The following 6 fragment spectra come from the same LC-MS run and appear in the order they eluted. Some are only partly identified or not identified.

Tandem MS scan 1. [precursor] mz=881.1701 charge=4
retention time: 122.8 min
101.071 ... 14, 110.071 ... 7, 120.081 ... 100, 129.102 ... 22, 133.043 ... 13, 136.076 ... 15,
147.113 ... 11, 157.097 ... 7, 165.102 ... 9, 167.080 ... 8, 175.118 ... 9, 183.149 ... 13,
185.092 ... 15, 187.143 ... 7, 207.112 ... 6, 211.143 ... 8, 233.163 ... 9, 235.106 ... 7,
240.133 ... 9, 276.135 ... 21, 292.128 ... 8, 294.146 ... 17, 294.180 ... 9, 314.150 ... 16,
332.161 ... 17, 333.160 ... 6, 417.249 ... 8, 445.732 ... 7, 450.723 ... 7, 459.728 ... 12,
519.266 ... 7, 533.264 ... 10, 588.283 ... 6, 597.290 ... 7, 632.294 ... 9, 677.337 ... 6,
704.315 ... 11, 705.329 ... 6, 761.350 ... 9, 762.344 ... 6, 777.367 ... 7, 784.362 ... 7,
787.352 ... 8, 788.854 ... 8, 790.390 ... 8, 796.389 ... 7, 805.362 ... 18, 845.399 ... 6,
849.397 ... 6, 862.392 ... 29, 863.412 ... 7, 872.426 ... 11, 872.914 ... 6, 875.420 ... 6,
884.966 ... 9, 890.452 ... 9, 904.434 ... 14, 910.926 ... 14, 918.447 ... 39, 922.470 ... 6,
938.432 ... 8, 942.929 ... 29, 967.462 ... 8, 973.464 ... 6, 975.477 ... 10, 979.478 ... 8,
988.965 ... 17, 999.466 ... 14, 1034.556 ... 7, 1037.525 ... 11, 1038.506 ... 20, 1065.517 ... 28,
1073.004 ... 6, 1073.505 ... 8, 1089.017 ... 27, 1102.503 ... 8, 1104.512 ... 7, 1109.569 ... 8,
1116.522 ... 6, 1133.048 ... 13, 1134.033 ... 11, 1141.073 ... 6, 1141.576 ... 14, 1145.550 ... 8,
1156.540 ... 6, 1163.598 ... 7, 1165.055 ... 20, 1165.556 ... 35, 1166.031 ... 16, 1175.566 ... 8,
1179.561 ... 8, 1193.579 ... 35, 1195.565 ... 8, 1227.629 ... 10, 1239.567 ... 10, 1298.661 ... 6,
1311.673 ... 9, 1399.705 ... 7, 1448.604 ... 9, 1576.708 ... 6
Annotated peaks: y1 147.11; y2 294.15; y7 872.43; y8 973.46; y9 1102.50; y10 1239.57; y12^2 705.33; y14^2 784.36; y17^2 942.93; y18^2 999.47; y19^2 1073.00; y20^2 1116.52; y21^2 1165.06; b5 704.32; b6 805.36; b7 918.45; b7^2 459.73; b8 1065.52; b8^2 533.26; b9 1193.58; b9^2 597.29; y1-H2O 129.10; y2-H2O 276.14; y9-CH4SO 1038.51; y17-CH4SO^2 910.93; y18-CH4SO^2 967.46; y21-NH3^2 1156.54; b6-H2O 787.35; b7-H2O^2 450.72; b9-H2O 1175.57; b9-H2O^2 588.28; b15-H2O^2 904.43; b20-H2O^2 1133.05; a6 777.37; a7 890.45; a8 1037.53; int(PS-CO) 157.10; int(PS-H2O) 167.08; int(PS) 185.09; int(SF-CO) 207.11; int(SF) 235.11; int(PSF-H2O) 314.15; int(PSF) 332.16; immonium Q 101.07; immonium H 110.07; immonium F 120.08; immonium C(cam) 133.04; immonium Y 136.08; y19^2 isotope 1073.51; y21^2 isotope 1165.56
Suggested sequence: FR[Methyl]C[Carbamidomethyl]PETLFQPSFIGMESAGIHETTYNSIM[Oxidation]K [uncertain, 45%]; or FRC[Carbamidomethyl]PE[Methyl]TLFQPSFIGMESAGIHETTYNSIM[Oxidation]K [uncertain, 40%]
These differ only in where the modification sits.
Precursor neutral mass: 3520.651 Da

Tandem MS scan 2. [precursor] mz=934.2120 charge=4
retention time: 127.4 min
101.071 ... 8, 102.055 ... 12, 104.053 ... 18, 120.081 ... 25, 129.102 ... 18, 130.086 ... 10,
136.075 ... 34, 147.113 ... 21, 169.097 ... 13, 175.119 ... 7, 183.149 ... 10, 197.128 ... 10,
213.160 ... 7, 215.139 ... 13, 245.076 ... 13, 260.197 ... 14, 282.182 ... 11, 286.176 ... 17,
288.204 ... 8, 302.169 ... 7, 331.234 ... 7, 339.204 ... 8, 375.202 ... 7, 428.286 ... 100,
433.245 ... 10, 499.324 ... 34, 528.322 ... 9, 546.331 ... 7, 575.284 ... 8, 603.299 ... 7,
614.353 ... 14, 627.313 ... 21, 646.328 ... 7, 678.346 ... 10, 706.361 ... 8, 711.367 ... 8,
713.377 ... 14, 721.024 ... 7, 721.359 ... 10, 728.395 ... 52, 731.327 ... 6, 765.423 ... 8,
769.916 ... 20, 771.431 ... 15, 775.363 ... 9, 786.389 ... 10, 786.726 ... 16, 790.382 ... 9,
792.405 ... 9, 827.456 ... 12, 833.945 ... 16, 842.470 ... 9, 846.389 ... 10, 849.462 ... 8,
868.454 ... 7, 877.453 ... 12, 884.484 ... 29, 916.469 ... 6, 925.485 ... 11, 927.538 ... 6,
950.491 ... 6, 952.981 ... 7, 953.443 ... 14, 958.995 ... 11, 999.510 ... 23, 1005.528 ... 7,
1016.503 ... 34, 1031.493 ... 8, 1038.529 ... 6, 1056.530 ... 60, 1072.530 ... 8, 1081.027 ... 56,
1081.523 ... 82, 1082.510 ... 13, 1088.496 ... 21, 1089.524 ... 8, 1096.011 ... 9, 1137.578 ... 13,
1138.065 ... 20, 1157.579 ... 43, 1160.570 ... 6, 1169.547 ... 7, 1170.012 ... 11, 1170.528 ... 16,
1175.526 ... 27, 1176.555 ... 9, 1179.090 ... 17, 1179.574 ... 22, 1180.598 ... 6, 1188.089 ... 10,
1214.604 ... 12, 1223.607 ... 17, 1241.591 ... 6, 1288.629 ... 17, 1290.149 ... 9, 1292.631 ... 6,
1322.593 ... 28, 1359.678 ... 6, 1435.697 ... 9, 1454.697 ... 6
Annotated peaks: y1 147.11; y2 260.20; y3 331.23; y4 428.29; y5 499.32; y6 614.35; y7 728.40; y8 827.46; y9 884.48; y10 999.51; y11 1056.53; y12 1157.58; y13 1288.63; y14 1359.68; b6 706.36; b12^2 713.38; b13^2 769.92; b14^2 833.95; b15^2 877.45; b16^2 959.00; b17^2 1016.50; b18^2 1081.03; b18^3 721.02; b19^2 1137.58; b20^2 1188.09; b20^3 792.41; b21^2 1223.61; y1-H2O 129.10; y1-NH3 130.09; y7-NH3 711.37; y11-H2O 1038.53; y21-H2O^2 1089.52; b7-H2O 775.36; b15-H2O^2 868.45; b16-NH3^2 950.49; b18-NH3^2 1072.53; b20-H2O^2 1179.09; b20-NH3^2 1179.57; b21-H2O^2 1214.60; int(AP) 169.10; int(IT-H2O) 197.13; int(IV) 213.16; int(IT) 215.14; int(DE) 245.08; int(PAL) 282.18; int(ITA) 286.18; immonium Q 101.07; immonium E 102.06; immonium M 104.05; immonium Y 136.08; b18^3 isotope 721.36; b18^2 isotope 1081.52
Suggested sequence: VEPSHK[Formyl]SKIVEYLQSYDEITAMTGDGVNDAPALK [outside chance, 25%]; or [Formyl]-VEPSHKSKIVEYLQSYDEITAMTGDGVNDAPALK [outside chance, 15%]; or VEPS[Formyl]HKSKIVEYLQSYDEITAMTGDGVNDAPALK [outside chance, 15%]; or VEPSHKS[Formyl]KIVEYLQSYDEITAMTGDGVNDAPALK [outside chance, 10%]; or other [outside chance, 35%]
These differ only in where the modification sits.
Precursor neutral mass: 3732.819 Da

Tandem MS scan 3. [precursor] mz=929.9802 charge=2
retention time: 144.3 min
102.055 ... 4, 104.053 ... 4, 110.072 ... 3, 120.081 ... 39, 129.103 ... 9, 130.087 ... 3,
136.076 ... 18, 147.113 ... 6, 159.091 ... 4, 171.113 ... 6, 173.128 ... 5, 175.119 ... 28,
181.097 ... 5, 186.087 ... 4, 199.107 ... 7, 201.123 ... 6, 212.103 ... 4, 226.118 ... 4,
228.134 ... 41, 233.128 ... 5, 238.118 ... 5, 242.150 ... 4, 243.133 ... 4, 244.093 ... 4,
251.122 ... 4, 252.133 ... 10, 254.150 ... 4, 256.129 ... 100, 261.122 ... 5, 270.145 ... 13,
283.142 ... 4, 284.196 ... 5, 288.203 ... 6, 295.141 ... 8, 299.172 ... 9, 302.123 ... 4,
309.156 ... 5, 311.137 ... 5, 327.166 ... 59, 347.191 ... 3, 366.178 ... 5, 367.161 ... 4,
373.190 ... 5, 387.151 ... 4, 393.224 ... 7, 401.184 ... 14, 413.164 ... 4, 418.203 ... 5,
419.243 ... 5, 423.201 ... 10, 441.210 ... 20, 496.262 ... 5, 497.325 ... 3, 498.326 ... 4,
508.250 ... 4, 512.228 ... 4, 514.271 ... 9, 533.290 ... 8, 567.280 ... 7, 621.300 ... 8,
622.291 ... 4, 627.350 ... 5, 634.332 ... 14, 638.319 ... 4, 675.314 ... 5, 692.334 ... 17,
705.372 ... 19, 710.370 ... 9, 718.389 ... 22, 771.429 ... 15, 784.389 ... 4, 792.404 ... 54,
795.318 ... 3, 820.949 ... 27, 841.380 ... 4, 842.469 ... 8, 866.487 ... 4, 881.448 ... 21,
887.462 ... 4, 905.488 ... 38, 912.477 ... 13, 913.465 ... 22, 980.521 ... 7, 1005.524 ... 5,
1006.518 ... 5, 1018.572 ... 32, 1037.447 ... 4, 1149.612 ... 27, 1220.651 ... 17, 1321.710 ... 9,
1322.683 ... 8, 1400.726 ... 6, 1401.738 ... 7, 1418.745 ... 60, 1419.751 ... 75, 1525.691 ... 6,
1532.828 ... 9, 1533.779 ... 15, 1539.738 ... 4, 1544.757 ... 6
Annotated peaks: y1 175.12; y2 288.20; y3 419.24; y4 533.29; y5 634.33; y6 705.37; y7 792.40; y8 905.49; y9 1018.57; y10 1149.61; y11 1220.65; y12 1321.71; y13 1418.75; b2 256.13; b3 327.17; b4 441.21; b8 841.38; y13-H2O 1400.73; b2-H2O 238.12; b3-H2O 309.16; b4-H2O 423.20; b6-H2O 621.30; b7-H2O 692.33; a2 228.13; a3 299.17; int(PT-CO) 171.11; int(LS-CO) 173.13; int(PT-H2O) 181.10; int(AN) 186.09; int(PT) 199.11; int(LS) 201.12; int(NP) 212.10; int(PTA-H2O) 252.13; int(PTA) 270.15; int(ANP) 283.14; int(PTAM) 401.18; int(PTAML) 514.27; int(PTAMLL) 627.35; immonium M 104.05; y13-H2O isotope 1401.74; y13 isotope 1419.75
Suggested sequence: [Formyl]-NIANPTAMLLSATNMLR [probable, 85%]; or other [outside chance, 15%]
Molecular formula: C78H135N23O25S2; Mass error: +0.9 ppm; Share of listed intensity explained: 64%; Bond coverage: 15 of 16; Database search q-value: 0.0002; Taxon: Mus musculus; Precursor neutral mass: 1857.946 Da

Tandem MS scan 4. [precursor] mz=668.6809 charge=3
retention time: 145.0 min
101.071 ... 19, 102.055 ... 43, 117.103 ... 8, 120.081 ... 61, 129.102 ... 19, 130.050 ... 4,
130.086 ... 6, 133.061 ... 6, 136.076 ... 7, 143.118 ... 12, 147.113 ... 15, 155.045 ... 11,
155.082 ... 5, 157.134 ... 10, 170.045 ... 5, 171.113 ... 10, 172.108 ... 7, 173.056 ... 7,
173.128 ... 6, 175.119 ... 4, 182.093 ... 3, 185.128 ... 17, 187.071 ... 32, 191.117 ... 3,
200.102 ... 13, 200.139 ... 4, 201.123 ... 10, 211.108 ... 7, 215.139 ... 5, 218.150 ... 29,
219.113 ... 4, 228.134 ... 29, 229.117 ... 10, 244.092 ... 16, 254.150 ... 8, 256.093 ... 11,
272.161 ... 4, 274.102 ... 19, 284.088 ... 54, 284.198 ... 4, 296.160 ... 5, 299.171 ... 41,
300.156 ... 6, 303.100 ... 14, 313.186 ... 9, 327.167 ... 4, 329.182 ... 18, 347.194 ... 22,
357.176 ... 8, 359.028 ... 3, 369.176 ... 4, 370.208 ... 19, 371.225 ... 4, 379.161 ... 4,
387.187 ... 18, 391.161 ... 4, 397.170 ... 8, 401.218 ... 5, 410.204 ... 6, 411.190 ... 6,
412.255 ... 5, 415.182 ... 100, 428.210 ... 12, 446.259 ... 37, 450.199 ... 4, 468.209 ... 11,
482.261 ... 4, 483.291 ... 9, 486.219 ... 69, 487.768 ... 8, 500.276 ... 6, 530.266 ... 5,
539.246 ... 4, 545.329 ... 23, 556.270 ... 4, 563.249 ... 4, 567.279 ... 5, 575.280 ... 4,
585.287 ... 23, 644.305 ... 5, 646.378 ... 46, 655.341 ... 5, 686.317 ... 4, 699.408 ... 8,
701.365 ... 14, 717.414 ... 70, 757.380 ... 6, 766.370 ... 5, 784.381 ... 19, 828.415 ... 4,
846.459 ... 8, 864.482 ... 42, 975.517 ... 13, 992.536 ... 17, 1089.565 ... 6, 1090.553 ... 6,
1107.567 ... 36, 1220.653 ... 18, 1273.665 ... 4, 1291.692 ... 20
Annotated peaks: y1 147.11; y2 218.15; y3 347.19; y4 446.26; y5 545.33; y6 646.38; y7 717.41; y8 864.48; y9 992.54; y10 1107.57; y11 1220.65; y12 1291.69; b2 173.06; b4 415.18; b5 486.22; b6 585.29; b8 784.38; y1-H2O 129.10; y1-NH3 130.09; y2-H2O 200.14; y2-NH3 201.12; y3-H2O 329.18; y7-H2O 699.41; y9-NH3 975.52; y9-H2O^2 487.77; y10-H2O 1089.57; y13-H2O^2 701.37; b2-H2O 155.05; b3-H2O 284.09; b4-H2O 397.17; b5-H2O 468.21; b6-H2O 567.28; b8-H2O 766.37; a3 274.10; a4 387.19; int(AV-CO) 143.12; int(LA-CO) 157.13; int(AV) 171.11; int(QA-CO) 172.11; int(LA) 185.13; int(GE) 187.07; int(FA-CO) 191.12; int(QA) 200.10; int(FA) 219.11; int(VQ) 228.13; int(LD) 229.12; int(DQ) 244.09; int(ATV-H2O) 254.15; int(ATV) 272.16; int(LAV) 284.20; int(AVQ) 299.17; int(GEL) 300.16; int(QAL) 313.19; int(LDQ) 357.18; int(AVQA) 370.21; int(DQF) 391.16; int(LAVQ) 412.26; immonium Q 101.07; immonium E 102.06; immonium F 120.08
Suggested sequence: [Formyl]-SGELAVQALDQFATVVEAK [uncertain, 50%]; or S[Formyl]GELAVQALDQFATVVEAK [outside chance, 25%]; or other [outside chance, 25%]
These differ only in where the modification sits.
Precursor neutral mass: 2003.021 Da

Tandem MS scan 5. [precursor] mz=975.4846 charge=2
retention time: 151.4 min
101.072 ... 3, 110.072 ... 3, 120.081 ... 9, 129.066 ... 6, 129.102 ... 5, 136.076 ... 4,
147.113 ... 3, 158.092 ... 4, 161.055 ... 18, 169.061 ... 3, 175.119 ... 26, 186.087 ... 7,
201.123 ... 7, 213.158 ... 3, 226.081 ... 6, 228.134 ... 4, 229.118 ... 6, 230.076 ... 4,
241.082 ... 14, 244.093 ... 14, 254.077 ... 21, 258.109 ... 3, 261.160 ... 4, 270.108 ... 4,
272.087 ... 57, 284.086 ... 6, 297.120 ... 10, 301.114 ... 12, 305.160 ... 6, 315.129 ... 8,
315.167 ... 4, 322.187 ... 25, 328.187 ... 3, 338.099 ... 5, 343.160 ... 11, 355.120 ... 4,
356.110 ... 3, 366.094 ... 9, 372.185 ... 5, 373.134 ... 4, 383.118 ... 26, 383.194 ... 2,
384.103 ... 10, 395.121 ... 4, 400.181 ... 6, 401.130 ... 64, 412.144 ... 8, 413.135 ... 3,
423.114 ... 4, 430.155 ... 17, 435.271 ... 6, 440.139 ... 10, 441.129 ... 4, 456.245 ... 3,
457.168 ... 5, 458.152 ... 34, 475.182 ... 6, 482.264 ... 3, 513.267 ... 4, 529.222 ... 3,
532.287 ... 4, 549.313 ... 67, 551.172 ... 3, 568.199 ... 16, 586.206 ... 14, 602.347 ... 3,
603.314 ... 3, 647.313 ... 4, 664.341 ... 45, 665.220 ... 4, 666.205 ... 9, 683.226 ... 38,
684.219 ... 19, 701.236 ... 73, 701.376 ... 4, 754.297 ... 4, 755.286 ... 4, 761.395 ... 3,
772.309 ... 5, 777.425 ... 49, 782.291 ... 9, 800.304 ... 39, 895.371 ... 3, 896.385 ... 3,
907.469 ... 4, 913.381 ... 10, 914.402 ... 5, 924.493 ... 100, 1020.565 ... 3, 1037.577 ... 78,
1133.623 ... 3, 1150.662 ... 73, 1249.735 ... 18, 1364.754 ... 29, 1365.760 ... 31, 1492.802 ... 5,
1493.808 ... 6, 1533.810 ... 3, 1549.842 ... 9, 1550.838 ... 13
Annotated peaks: y1 175.12; y2 322.19; y3 435.27; y4 549.31; y5 664.34; y6 777.43; y7 924.49; y8 1037.58; y9 1150.66; y10 1249.74; y11 1364.75; y12 1492.80; y13 1549.84; b2 272.09; b3 401.13; b4 458.15; b5 586.21; b6 701.24; b7 800.30; b8 913.38; y1-NH3 158.09; y2-NH3 305.16; y4-NH3 532.29; y5-NH3 647.31; y7-NH3 907.47; b2-H2O 254.08; b3-H2O 383.12; b3-NH3 384.10; b4-H2O 440.14; b4-NH3 441.13; b5-H2O 568.20; b6-H2O 683.23; b7-H2O 782.29; b8-H2O 895.37; a2 244.09; a3 373.13; a4 430.16; a7 772.31; int(GQ) 186.09; int(ID-CO) 201.12; int(VL) 213.16; int(NI) 228.13; int(ID) 229.12; int(DN) 230.08; int(QE) 258.11; int(LF) 261.16; int(QEG-H2O) 297.12; int(GQD) 301.11; int(QEG) 315.13; int(DVL) 328.19; int(QDV) 343.16; int(GQDV) 400.18; int(QDVL) 456.25; immonium Q 101.07; immonium F 120.08; y11 isotope 1365.76; y12 isotope 1493.81; y13 isotope 1550.84
Suggested sequence: [Formyl]-DQEGQDVLLFIDNIFR [favoured, 75%]; or other [outside chance, 25%]
Precursor neutral mass: 1948.955 Da

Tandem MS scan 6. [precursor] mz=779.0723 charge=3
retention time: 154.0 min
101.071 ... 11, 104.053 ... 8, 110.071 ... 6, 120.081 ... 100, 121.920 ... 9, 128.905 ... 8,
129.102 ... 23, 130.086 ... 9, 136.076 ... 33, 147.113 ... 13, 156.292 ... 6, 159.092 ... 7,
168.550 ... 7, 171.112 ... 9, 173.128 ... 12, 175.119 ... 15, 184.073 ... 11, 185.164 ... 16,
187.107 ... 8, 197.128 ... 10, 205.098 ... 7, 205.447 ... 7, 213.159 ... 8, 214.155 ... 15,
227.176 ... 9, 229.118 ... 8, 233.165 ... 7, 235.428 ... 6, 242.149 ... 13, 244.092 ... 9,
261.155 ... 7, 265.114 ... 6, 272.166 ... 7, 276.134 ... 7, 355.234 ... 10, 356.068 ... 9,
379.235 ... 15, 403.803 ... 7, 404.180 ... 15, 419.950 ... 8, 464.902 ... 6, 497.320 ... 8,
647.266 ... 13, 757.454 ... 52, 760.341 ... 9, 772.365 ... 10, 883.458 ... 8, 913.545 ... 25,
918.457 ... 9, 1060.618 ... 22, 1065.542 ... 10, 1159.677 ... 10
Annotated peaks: y1 175.12; y7 757.45; y7^2 379.24; y9 913.55; y10 1060.62; y11 1159.68; b3 404.18; b5 647.27; b6 760.34; a2 229.12; int(VI-CO) 185.16; int(SV) 187.11; int(VP) 197.13; int(FG) 205.10; int(VI) 213.16; int(QD) 244.09; int(FQ) 276.13; immonium Q 101.07; immonium M 104.05; immonium F 120.08
Suggested sequence: [Formyl]-DLFQDLMADVVFGVPSVIVSR [outside chance, 30%]; or other [favoured, 70%]
Precursor neutral mass: 2334.195 Da

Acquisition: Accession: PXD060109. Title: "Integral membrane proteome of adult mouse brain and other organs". Organism(s): Mus musculus. Sample details: genotype: wild type; material: skeletal muscle; extract: integral membrane fraction (carbonate-extracted); time: adult. The digest was prepared with trypsin.